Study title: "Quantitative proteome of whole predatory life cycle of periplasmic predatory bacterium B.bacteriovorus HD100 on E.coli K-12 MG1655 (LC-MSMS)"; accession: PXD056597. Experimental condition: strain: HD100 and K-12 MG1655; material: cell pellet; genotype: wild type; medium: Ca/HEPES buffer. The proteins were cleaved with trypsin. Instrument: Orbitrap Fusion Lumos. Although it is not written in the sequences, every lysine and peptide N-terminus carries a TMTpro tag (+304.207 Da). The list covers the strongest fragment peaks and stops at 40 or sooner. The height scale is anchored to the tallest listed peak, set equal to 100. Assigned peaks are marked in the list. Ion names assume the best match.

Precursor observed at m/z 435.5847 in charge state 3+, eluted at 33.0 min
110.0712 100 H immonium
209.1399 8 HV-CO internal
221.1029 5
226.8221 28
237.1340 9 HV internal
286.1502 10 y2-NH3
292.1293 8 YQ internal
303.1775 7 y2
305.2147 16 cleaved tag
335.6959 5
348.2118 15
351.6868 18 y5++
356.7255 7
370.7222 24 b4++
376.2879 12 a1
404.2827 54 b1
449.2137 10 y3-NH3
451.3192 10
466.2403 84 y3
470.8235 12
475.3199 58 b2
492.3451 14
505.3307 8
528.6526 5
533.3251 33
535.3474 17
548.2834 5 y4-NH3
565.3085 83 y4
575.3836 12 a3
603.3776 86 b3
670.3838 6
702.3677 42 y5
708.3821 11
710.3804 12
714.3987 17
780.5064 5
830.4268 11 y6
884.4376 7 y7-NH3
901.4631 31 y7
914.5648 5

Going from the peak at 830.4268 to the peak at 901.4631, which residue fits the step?
Peak-to-peak difference 71.0363; matches alanine (A), residue mass 71.0371.

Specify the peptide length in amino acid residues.
Residues: 8.

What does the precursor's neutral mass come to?
Computed: 1303.732 Da. Method: (m/z − 1.00728) × 3.

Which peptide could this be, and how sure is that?
VAQHVYQR 0.99

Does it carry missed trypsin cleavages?
Count: 0.

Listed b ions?
b1, b2, b3 and b4.